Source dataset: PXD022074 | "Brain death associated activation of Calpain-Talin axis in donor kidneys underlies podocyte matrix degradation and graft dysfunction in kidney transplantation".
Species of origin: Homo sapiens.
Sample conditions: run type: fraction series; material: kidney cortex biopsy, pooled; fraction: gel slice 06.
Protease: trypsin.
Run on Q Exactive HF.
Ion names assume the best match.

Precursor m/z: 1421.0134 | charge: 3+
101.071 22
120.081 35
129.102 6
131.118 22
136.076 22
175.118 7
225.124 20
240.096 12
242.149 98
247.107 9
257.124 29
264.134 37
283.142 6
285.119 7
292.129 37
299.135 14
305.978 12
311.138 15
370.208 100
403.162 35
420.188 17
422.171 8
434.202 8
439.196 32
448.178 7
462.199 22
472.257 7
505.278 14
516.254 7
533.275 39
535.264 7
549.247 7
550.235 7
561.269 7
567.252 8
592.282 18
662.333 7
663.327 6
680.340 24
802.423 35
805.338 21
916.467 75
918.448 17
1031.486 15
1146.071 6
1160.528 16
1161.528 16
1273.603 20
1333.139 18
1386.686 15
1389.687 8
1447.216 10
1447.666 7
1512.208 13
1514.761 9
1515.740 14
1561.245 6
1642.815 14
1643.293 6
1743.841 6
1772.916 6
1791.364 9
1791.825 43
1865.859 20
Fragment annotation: 175.12 y1 +R | 535.26 y4 +SLC[Carbamidomethyl] | 592.28 y5 +G | 802.42 y7 +PL | 916.47 y8 +N | 1031.49 y9 +D | 516.25 y9^2+ | 1160.53 y10 +E | 1273.60 y11 +I | 1386.69 y12 +I | 1514.76 y13 +Q | 1791.36 y31^2+ | 242.15 b2 +IQ | 370.21 b3 +Q | 533.28 b4 +Y | 680.34 b5 +F | 225.12 b2-NH3 | 662.33 b5-H2O | 505.28 a4 | 257.12 internal-QQ | 264.13 internal-QY-CO | 283.14 internal-YF-CO | 292.13 internal-QY | 299.14 internal-PSN | 311.14 internal-YF | 420.19 internal-QQY | 439.20 internal-QYF | 462.20 internal-PSNY | 561.27 internal-PSNYV | 567.25 internal-QQYF | 101.07 Imm-Q | 120.08 Imm-F | 136.08 Imm-Y | 1161.53 y10 M+1
Peptide: IQQYFPSNYVEDISTADFEELEKQIIEDNPLGSLC[Carbamidomethyl]R
ID confidence: high, 90%
Modifications: carbamidomethylation on C35 | Chemical formula: C188H286N46O65S | Cleavages seen: 14 of 35 | Source protein: 1-phosphatidylinositol 4,5-bisphosphate phosphodiesterase gamma-2 (PLCG2, P16885) | Location: 815-850 | Protein's organism: Homo sapiens | Stretches of unproven order: I1-Q2, P6-K23, P30-L31, S33-C35